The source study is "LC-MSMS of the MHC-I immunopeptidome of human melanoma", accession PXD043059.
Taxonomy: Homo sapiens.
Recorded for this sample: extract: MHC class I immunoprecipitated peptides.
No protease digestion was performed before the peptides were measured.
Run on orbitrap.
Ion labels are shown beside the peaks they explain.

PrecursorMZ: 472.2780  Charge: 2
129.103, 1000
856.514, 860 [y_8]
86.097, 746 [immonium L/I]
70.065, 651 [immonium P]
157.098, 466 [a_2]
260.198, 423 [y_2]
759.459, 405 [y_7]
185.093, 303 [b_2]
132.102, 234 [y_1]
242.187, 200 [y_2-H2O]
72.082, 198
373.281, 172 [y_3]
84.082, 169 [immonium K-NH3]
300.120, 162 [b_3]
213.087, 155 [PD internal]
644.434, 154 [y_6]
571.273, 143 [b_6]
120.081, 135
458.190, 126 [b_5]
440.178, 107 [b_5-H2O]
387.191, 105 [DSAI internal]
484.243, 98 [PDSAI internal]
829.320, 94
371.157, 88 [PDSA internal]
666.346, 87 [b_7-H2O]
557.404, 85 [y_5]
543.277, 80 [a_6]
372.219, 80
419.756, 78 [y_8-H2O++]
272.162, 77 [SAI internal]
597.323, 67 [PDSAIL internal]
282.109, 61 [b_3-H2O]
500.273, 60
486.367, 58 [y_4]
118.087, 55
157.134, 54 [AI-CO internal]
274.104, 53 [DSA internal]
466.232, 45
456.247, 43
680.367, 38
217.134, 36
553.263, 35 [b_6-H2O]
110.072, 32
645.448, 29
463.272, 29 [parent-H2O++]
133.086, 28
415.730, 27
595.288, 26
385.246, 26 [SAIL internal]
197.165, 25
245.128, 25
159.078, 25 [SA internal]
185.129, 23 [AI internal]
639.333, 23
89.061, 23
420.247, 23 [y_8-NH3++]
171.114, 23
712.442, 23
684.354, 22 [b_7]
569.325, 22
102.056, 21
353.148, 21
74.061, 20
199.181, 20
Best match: SPDSAILKL
Confidence in the match: 0.99
Alternatives: none in contention
Formula: C42H74N10O14
Error: +3.0 ppm
Explained intensity: 75%
Bonds covered: 8 of 8
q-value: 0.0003
Source protein: Zinc finger protein 827 (ZNF827, Q17R98)
Taxon: Homo sapiens
Observed mass: 942.541 Da